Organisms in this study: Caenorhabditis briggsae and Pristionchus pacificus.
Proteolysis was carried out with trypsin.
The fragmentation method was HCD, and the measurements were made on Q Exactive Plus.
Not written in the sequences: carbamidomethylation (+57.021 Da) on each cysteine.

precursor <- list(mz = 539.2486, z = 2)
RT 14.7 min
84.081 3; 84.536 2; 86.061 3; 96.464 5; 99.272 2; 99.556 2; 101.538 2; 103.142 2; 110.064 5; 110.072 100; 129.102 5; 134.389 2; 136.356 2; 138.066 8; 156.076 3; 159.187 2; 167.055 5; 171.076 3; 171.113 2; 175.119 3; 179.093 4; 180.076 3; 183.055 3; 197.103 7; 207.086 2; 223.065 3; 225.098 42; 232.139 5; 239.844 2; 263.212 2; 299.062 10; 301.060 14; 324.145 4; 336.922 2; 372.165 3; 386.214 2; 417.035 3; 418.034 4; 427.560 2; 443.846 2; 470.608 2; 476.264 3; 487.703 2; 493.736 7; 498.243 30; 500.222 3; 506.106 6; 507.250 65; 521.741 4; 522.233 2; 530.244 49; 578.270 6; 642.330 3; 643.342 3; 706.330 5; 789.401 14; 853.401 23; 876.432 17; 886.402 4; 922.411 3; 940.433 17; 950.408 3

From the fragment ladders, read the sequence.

The precursor ion at m/z 539.2486 carries charge 2+, so its neutral mass is 1076.483 Da.

For the y series, read from the C-terminus and start from water plus a proton (19.018):
y1 175.119: +156.101 = R
y2 232.139: +57.020 = G
y ion 578.270: +346.131 = a gap (residues unknown)
y ion 706.330: +128.060 = Q
y ion 853.401: +147.071 = F
y ion 940.433: +87.032 = S
From the final y ion to the whole peptide (MH+): 137.06 = H

The b ladder begins at 1.007 (a proton) and is read from the N-terminus:
b2 225.098: +224.091 = a mass that would fit H + S
b3 372.165: +147.067 = F
b4 500.222: +128.057 = Q

These singly charged ions give only part of the sequence: HSFQ<346.131>GR.

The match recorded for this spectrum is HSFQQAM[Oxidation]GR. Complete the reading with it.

346.131 = QAM[Oxidation] (calculated 346.131)
Its calculated mass is 1076.482 Da, and the precursor gives 1076.483.

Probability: 0.99
Assignments:
mz,ion
175.119,y1
232.139,y2
578.270,y5
706.330,y6
853.401,y7
940.433,y8
225.098,b2
372.165,b3
500.222,b4
386.214,y4-CH4SO
642.330,y6-CH4SO
789.401,y7-CH4SO
876.432,y8-CH4SO
922.411,y8-H2O
207.086,b2-H2O
197.103,a2
507.250,precursor-CH4SO^2
530.244,precursor-H2O^2
110.072,immonium H